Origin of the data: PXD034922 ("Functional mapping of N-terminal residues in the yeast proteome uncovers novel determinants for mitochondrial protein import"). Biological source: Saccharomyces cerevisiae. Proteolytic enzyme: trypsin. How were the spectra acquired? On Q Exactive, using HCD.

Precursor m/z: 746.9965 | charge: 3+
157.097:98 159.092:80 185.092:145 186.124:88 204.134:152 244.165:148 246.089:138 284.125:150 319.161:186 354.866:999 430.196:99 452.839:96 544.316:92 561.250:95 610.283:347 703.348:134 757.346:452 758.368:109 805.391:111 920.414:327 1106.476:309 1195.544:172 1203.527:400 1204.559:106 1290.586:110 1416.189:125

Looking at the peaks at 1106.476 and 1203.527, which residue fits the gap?
The observed gap, 97.051, agrees with the residue mass of proline (P), 97.053.

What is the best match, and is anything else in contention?
MGGMLAGTTESPGEYFYQDGK [high, 99%]

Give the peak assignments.
757.346 y6, 1203.527 y10, 610.283 y5, 920.414 y7, 1106.476 y9, 319.161 y3, 204.134 y2, 284.125 PGE internal, 185.092 SP internal, 246.089 b3, 430.196 y4-NH3, 157.097 SP-CO internal, 561.250 b6, 186.124 y2-H2O

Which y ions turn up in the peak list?
y2, y3, y5, y6, y7, y9 and y10.

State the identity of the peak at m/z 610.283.
m/z: 610.283 | Ion: y5 | Description: the last 5 residues (YQDGK), charge 1+